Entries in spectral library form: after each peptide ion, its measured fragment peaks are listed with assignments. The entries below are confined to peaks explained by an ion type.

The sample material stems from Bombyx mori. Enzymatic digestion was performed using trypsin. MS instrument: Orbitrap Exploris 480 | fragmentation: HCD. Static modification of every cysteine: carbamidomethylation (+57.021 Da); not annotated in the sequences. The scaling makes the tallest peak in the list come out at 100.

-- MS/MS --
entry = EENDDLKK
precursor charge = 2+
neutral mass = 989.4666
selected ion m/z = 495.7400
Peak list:
129.103 ... 100 = y(1)-H2O+
130.087 ... 38 = y(1)-NH3+
147.113 ... 60 = y(1)+
231.098 ... 24 = a(2)+
241.082 ... 19 = b(2)-H2O+
275.208 ... 18 = y(2)+
345.104 ... 14 = internal-NDD
388.293 ... 11 = y(3)+
486.736 ... 50 = p-H2O++
503.319 ... 13 = y(4)+
618.352 ... 14 = y(5)+
732.391 ... 27 = y(6)+
Estimated confidence: very strong